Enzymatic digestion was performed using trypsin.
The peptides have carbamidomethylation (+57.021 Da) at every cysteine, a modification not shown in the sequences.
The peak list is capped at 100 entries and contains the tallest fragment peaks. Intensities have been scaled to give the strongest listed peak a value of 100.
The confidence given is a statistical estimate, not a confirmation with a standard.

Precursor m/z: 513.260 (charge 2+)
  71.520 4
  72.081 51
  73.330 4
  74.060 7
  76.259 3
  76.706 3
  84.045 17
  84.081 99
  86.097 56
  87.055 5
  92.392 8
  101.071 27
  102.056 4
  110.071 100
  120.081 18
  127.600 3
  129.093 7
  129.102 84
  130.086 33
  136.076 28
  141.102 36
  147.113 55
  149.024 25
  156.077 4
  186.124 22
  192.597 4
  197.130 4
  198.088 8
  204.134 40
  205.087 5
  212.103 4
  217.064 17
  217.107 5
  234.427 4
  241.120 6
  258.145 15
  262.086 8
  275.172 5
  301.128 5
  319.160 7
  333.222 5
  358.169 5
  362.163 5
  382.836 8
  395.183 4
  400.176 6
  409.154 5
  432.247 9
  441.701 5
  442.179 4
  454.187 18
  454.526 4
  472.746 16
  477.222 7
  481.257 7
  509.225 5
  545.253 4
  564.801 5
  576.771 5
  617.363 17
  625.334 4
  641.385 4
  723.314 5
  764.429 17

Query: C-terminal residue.
K, that is, lysine.

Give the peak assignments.
84.081 (imm K-17), 129.102 (y1-18), 86.097 (imm L/I), 147.113 (y1), 204.134 (y2), 130.086 (y1-17), 186.124 (y2-18), 120.081 (imm F), 764.429 (y7), 617.363 (y6), 432.247 (y4), 198.088 (b2-64), 262.086 (b2), 319.160 (y3), 481.257 (precursor-64(2+)), 87.055 (imm N), 409.154 (b3)

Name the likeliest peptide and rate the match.
M[+15.9949]NFGKLDGK
Chance of being right: 0.99

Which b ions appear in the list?
b2 and b3.